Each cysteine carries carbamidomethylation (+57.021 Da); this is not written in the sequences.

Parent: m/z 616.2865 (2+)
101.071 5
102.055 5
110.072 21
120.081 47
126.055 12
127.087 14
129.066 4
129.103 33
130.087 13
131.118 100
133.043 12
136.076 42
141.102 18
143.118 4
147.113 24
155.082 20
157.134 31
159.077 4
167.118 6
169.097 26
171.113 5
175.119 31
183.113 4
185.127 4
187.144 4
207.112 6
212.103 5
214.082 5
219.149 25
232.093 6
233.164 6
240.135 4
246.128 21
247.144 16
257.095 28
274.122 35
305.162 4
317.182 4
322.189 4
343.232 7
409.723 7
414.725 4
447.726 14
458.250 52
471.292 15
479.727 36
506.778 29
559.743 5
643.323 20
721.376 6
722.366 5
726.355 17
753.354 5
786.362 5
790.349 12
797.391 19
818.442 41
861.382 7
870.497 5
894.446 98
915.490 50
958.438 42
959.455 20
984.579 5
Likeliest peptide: LCPAM[+15.9949]GYTFR - 99%
Modified residues: oxidation on M5; Formula: C54H82N14O15S2; Calculated mass: 1230.5526 Da; Precursor mass error: +4.8 ppm; Bonds covered: 7 of 9; Source protein: Fibronectin type III domain-containing protein 3B (FNDC3B, Q53EP0); Residues: 441-450; Species: Homo sapiens; Neutral mass: 1230.558 Da
Identified fragments: {"y8-CH4SO+": 894.446, "F immonium": 120.081, "y8+": 958.438, "Y immonium": 136.076, "y8++": 479.727, "b2+": 274.122, "y1+": 175.119, "a2+": 246.128, "y5+": 643.323, "y7-CH4SO+": 797.391, "y6-CH4SO+": 726.355, "y8-CH4SO++": 447.726, "y6+": 790.349, "C(cam) immonium": 133.043, "y7+": 861.382, "y9++": 559.743, "y2+": 322.189, "y2-NH3+": 305.162}

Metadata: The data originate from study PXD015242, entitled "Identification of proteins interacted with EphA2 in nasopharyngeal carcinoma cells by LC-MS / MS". Sample: Homo sapiens. Experimental condition: strain: 5-8F nasopharyngeal carcinoma cell line; material: cell lysate; health: nasopharyngeal carcinoma; extract: anti-EphA2 co-immunoprecipitate, SDS-PAGE in-gel tryptic digest. The digestion used trypsin. The instrument in this experiment was Q Exactive; ions were fragmented by HCD.